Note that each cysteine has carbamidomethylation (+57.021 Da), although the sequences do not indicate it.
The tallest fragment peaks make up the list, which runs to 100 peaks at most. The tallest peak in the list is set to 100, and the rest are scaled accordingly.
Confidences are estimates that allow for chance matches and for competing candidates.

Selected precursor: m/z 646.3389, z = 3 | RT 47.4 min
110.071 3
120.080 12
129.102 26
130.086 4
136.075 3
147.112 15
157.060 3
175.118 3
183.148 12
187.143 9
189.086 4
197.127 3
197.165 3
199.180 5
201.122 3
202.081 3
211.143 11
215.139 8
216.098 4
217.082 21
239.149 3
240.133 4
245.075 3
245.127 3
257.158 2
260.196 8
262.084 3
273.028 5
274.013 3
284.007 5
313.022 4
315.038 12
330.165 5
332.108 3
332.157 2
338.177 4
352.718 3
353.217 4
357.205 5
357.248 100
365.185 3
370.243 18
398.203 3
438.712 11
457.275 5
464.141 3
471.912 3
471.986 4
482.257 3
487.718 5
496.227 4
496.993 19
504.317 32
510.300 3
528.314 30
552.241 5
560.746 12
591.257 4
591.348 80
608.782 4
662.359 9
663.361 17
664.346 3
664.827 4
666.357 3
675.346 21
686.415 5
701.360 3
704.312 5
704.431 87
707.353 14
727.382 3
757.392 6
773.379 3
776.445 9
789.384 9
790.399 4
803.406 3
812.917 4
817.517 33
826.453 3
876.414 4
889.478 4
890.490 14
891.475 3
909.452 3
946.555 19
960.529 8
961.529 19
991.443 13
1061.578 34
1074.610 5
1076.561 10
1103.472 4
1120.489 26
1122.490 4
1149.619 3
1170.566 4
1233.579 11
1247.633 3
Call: KQLSAM(ox)NSDELISFPLK (secure)
Modifications: oxidation on M6
Chemical formula: C85H141N21O28S
Bond coverage: 15 of 16
What each peak is: 357.248 (y3+), 704.431 (y6+), 591.348 (y5+), 1061.578 (y9+), 817.517 (y7+), 504.317 (y4+), 528.314 (b5+), 129.102 (y1-H2O+), 1120.489 (b10+), 217.082 (int. DE-CO), 675.346 (b6+), 946.555 (y8+), 370.243 (b3+), 147.112 (y1+), 991.443 (b9+), 183.148 (int. PL-CO), 560.746 (b10++), 120.080 (b2-H2O++), 438.712 (b8++), 211.143 (int. PL), 1233.579 (b11+), 789.384 (b7+), 260.196 (y2+), 552.241 (b10-NH3++), 457.275 (b4+), 686.415 (y6-H2O+), 487.718 (b9-NH3++), 1103.472 (b10-NH3+), 338.177 (b6++), 608.782 (b11-NH3++), 240.133 (b2-NH3+), 353.217 (b3-NH3+), 496.227 (b9++), 876.414 (b8+), 664.827 (b12-H2O++), 130.086 (y1-NH3+), 202.081 (int. NS), 245.075 (int. DE), 201.122 (int. LS), 464.141 (int. M(ox)NSD), 239.149 (b2-H2O+), 332.108 (int. SDE), 510.300 (b5-H2O+), 245.127 (int. FP), 262.084 (int. M(ox)N), 352.718 (y6++), 332.157 (int. SFP), 257.158 (b2+)

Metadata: Taxonomy: Homo sapiens. enzyme=trypsin. Fragmentation used: HCD.